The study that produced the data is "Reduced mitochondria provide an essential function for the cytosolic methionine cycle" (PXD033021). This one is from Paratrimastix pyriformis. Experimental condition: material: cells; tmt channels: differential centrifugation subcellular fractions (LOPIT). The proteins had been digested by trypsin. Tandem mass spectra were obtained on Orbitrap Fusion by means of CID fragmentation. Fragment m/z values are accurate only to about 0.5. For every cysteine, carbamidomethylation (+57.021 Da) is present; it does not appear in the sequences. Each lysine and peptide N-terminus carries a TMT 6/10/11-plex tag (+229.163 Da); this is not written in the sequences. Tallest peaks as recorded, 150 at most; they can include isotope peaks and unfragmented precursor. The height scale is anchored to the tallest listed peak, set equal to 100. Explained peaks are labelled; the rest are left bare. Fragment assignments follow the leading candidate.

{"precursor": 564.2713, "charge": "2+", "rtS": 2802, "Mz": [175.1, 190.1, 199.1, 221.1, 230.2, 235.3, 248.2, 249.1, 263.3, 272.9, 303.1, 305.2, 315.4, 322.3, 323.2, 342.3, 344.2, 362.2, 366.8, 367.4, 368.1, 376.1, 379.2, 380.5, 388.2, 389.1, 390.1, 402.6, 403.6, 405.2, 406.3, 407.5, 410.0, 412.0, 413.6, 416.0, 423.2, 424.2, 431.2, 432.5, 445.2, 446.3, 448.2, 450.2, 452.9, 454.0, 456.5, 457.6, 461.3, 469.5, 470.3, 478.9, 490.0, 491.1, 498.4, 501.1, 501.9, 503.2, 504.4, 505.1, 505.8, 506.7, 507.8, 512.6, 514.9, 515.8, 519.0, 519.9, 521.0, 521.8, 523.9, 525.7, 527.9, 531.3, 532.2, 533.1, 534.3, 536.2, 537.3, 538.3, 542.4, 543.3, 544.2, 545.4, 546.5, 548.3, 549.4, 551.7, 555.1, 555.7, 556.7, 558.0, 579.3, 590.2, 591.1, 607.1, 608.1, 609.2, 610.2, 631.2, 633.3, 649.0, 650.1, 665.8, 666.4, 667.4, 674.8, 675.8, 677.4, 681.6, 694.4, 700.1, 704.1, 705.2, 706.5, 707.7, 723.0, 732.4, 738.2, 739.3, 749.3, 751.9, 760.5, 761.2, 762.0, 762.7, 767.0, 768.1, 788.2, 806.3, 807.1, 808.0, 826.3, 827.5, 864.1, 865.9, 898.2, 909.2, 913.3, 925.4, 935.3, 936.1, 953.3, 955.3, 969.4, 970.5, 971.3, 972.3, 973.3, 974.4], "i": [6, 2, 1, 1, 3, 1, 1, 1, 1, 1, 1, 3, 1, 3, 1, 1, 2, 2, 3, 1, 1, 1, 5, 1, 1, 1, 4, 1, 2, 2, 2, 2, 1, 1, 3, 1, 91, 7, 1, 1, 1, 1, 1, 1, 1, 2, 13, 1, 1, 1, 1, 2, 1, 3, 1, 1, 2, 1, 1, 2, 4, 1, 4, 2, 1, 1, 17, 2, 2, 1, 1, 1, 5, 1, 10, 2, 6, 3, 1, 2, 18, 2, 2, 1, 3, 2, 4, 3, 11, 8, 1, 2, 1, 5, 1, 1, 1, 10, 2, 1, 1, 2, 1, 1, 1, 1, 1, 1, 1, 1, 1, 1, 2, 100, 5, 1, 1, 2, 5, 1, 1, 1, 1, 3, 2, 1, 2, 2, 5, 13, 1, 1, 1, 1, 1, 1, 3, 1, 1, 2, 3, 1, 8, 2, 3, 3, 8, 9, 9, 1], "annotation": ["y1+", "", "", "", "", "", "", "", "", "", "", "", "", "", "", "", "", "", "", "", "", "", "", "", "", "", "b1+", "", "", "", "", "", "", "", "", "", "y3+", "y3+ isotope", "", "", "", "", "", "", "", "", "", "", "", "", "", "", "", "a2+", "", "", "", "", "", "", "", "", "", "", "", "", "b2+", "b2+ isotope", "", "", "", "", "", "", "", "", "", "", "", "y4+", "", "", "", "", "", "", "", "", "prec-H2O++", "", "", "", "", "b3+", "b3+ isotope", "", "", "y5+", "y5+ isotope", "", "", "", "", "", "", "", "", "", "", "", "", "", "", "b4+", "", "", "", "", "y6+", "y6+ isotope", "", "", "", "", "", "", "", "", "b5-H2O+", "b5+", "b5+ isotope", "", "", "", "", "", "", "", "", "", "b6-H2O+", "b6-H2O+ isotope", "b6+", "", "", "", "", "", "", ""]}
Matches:
1. CEADTFR (high)
Explained intensity: 53%
Source protein: Kinesin-associated protein 3 (PAPYR_283, A0ABQ8UZ41)
Protein positions: 492-498
Neutral mass: 1126.528 Da